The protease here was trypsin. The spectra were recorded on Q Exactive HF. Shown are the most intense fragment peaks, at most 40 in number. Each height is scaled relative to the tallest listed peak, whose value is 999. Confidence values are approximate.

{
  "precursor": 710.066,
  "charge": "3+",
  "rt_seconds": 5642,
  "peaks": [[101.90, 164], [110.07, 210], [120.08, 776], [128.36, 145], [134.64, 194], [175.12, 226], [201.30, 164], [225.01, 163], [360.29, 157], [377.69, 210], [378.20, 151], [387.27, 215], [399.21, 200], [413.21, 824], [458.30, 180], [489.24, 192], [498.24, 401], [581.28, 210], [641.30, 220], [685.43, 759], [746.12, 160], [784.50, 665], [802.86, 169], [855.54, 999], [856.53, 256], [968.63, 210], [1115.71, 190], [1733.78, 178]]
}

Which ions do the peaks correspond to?
110.07 imm H, 120.08 imm F, 175.12 y1, 377.69 b6++, 387.27 y3, 413.21 b7++, 458.30 y4, 498.24 b9-H2O++, 641.30 b5, 685.43 y6, 784.50 y7, 855.54 y8, 968.63 y9, 1115.71 y10

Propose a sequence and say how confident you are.
1. HHHTQIASTFIAVVQAIVR: 99%

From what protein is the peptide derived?
Glutathione hydrolase 1 proenzyme (GGT1, P19440), residues 531 to 549 (not unique: other genes encoding it, 4).